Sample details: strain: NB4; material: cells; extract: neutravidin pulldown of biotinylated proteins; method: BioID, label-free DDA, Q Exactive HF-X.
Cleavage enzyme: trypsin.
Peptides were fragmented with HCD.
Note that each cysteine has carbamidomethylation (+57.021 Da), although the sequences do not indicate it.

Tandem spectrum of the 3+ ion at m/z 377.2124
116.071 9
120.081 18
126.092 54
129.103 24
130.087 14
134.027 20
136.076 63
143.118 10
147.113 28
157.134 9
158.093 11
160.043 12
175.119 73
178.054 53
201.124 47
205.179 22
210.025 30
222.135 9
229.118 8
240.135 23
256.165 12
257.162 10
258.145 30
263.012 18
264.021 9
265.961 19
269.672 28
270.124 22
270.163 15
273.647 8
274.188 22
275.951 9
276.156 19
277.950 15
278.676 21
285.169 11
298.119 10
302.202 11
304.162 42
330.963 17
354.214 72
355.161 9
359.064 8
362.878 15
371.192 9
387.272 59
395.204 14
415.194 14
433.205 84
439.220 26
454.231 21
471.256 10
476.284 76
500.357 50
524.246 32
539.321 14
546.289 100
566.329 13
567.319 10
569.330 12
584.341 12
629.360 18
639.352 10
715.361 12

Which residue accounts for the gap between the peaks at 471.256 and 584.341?
The interval measures 113.085 and matches leucine or isoleucine (L/I), residue mass 113.084.

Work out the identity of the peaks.
y1 = 175.12, y2 = 304.16, y3 = 433.21, y4 = 546.29, y4 2+ = 273.65, b2 = 257.16, b4 = 471.26, b5 = 584.34, y1-NH3 = 158.09, y3-H2O = 415.19, b2-NH3 = 240.14, b3-NH3 = 355.16, b4-NH3 = 454.23, b5-H2O = 566.33, b5-NH3 = 567.32

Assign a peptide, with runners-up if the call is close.
QKDVLLEER
Confidence in the match: 99%

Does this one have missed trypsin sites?
The sequence shows 1: after K2.

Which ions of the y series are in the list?
y1, y2, y3 and y4.

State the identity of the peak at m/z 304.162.
Assignment for m/z 304.162: y2, i.e. the last 2 residues (ER), charge 1+.

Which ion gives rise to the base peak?
The ion at m/z 546.289 is y4, corresponding to the last 4 residues (LEER), charge 1+.